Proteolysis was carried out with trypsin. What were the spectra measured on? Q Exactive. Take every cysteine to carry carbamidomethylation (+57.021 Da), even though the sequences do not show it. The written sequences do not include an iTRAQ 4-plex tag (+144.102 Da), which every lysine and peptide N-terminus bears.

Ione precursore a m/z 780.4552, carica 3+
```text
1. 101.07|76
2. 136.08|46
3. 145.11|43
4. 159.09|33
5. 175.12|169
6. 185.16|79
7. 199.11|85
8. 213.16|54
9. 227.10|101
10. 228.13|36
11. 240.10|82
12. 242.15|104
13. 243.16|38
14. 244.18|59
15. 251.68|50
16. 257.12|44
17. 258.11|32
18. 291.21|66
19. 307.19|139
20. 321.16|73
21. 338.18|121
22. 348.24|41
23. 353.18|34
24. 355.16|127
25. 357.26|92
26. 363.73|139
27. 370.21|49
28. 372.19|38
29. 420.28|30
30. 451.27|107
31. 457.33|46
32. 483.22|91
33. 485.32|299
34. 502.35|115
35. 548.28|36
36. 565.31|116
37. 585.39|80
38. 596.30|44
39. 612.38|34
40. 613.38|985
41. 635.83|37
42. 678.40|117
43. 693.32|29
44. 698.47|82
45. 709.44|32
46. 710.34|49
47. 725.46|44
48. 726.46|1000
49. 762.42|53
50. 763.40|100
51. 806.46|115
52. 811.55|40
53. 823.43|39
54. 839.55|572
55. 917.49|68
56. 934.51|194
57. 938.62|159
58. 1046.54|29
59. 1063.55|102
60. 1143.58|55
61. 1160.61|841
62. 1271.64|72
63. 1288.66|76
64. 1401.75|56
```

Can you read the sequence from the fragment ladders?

For the precursor at m/z 780.4552 in charge state 3+, the neutral mass is 2338.344 Da.

y ladder, starting at 19.018 for water plus a proton, read from the C-terminus:
y1 175.12: +156.10 = R
y2 338.18: +163.06 = Y
y3 451.27: +113.09 = L/I
y4 565.31: +114.04 = N
y5 678.40: +113.09 = L/I
y6 806.46: +128.06 = Q
y7 934.51: +128.05 = Q
y8 1063.55: +129.04 = E
y9 1160.61: +97.06 = P
y10 1288.66: +128.05 = Q
y11 1401.75: +113.09 = L/I
What remains between the final y ion and the whole peptide (MH+)? 937.60 = an open gap

Start at 1.007 (a proton) and follow the b series from the N-terminus:
b1 244.18: +243.17 = V with the terminal +144.10
b2 357.26: +113.08 = L/I
b3 485.32: +128.06 = Q
b4 613.38: +128.06 = Q
b5 726.46: +113.08 = L/I
b6 839.55: +113.09 = L/I
b7 938.62: +99.07 = V

Calculated mass 2338.349 Da; matched peptide VLQQLLVLQPEQQLNIYR. The masses do not tell L from I, so that choice is not read from the ladders.

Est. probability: 99%
Peak annotations: {"y1": 175.12, "y2": 338.18, "y3": 451.27, "y4": 565.31, "y5": 678.40, "y6": 806.46, "y7": 934.51, "y8": 1063.55, "y9": 1160.61, "y10": 1288.66, "y11": 1401.75, "b1": 244.18, "b2": 357.26, "b3": 485.32, "b4": 613.38, "b5": 726.46, "b6": 839.55, "b7": 938.62, "y2-NH3": 321.16, "y4-NH3": 548.28, "y7-NH3": 917.49, "y9-NH3": 1143.58, "y10-NH3": 1271.64, "y10-H2O^2": 635.83, "b5-NH3": 709.44, "a3": 457.33, "a4": 585.39, "a5": 698.47, "a6": 811.55, "int. LV-CO": 185.16, "int. PE-CO": 199.11, "int. LV": 213.16, "int. PE": 227.10, "int. LN": 228.13, "int. EQ-H2O": 240.10, "int. LQ": 242.15, "int. QQ": 257.12, "int. EQ": 258.11, "int. QPE": 355.16, "int. LQQ": 370.21, "int. QPEQ": 483.22, "int. PEQQL": 596.30, "int. PEQQLN": 710.34, "immonium Q": 101.07, "immonium Y": 136.08, "cleaved tag": 145.11}